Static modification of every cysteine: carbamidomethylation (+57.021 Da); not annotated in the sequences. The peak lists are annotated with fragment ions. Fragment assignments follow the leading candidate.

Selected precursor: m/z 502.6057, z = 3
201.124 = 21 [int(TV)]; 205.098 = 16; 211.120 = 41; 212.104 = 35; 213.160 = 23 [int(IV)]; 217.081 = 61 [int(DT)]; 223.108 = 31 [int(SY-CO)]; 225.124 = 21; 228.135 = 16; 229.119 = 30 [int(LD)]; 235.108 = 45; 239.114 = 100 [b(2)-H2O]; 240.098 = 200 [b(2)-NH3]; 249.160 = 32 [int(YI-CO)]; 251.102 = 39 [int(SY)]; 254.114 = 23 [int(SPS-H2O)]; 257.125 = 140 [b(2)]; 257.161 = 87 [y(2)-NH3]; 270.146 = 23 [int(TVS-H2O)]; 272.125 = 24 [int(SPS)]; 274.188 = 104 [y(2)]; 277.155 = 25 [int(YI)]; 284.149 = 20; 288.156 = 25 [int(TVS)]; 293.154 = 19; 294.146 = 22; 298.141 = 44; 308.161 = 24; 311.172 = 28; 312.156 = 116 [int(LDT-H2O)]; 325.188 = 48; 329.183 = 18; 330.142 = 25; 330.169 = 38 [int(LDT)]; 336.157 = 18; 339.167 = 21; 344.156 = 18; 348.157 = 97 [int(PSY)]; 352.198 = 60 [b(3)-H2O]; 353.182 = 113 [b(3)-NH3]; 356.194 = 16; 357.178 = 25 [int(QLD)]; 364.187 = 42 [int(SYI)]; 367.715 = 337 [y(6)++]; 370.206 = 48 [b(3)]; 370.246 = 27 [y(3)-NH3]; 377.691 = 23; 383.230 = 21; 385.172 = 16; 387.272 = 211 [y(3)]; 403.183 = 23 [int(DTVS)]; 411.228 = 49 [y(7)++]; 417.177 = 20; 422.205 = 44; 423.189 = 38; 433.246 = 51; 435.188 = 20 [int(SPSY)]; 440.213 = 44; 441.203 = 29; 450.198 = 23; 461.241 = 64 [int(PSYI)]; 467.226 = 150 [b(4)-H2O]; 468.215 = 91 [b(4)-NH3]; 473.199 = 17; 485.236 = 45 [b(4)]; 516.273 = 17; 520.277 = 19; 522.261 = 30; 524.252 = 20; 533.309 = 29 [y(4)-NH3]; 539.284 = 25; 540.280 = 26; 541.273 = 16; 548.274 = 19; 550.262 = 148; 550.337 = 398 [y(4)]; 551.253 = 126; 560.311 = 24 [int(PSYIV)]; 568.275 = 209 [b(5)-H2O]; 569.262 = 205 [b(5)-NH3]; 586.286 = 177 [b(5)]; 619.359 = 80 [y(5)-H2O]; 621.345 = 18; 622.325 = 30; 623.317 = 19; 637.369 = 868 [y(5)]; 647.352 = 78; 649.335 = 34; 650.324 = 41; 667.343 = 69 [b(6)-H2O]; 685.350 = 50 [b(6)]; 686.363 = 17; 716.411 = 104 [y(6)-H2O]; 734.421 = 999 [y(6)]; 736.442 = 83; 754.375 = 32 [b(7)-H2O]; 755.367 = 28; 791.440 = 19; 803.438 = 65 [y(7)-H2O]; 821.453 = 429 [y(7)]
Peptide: QQLDTVSPSYIVR, high
Molecular formula: C66H108N18O22
Theoretical neutral mass: 1504.7886 Da
Precursor error: +4.5 ppm
Bond coverage: 10 of 12
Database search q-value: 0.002
Species: Galleria mellonella

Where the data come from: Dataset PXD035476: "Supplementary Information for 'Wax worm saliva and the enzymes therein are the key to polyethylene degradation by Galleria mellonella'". The sample was obtained from Galleria mellonella. Conditions of this sample: material: saliva; time: larva; medium: beeswax. The digesting enzyme was trypsin. The data come from Q Exactive HF.